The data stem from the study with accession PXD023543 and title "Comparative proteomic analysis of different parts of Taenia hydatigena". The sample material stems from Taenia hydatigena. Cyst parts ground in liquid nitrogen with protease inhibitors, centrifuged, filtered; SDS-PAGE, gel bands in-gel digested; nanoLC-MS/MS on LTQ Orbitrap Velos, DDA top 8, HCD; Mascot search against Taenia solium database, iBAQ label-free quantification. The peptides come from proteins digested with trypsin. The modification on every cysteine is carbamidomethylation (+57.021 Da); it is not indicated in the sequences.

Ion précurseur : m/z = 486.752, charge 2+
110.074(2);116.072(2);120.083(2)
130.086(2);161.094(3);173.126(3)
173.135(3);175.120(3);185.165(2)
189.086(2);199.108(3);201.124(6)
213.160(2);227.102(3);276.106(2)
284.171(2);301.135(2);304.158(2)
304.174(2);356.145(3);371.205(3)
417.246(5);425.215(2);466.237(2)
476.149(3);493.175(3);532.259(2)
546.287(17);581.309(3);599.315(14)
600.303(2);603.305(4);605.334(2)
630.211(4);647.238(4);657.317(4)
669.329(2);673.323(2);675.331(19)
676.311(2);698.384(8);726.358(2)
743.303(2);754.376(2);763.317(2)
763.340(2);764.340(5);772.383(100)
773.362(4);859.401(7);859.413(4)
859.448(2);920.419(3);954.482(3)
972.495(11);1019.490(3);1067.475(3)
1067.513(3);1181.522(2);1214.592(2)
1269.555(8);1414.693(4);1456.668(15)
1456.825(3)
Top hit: LSPEEIER
Certainty: 99%
PTMs: none
Formula: C41H69N11O16
Backbone bonds with an ion: 7 of 7
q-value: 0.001
Stretches of unproven order: none
Matched peaks: 173.126: a2 | 175.120: y1 | 199.108: int. PE-CO | 201.124: b2 | 227.102: int. PE | 304.158: y2 | 356.145: int. PEE | 417.246: y3 | 546.287: y4 | 657.317: y5-H2O | 675.331: y5 | 754.376: y6-H2O | 772.383: y6 | 859.413: y7 | 972.495: precursor